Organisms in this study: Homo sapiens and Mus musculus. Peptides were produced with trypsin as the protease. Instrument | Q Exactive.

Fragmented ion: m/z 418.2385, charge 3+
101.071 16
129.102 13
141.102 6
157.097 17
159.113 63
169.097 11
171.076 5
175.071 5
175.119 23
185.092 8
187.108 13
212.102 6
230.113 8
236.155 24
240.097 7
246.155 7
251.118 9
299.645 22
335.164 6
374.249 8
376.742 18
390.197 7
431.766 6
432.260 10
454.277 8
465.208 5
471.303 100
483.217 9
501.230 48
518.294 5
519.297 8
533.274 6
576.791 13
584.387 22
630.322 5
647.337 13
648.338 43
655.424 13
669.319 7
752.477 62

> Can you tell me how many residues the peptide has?
Number of residues: 12.

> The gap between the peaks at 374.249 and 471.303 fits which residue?
That is a gap of 97.054, so it matches proline (P) (residue mass 97.053).

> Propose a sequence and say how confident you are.
PSSTQPALPKAR [0.99]

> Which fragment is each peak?
immonium Q = 101.071; PA-CO internal = 141.102; a2 = 157.097; PA internal = 169.097; SS internal = 175.071; y1 = 175.119; b2 = 185.092; TQ-H2O internal = 212.102; TQ internal = 230.113; y4++ = 236.155; y2 = 246.155; y3 = 374.249; y7++ = 376.742; y8-NH3++ = 432.260; y4-NH3 = 454.277; y4 = 471.303; b5-H2O = 483.217; b5 = 501.230; y5 = 584.387; y6 = 655.424; b7 = 669.319; y7 = 752.477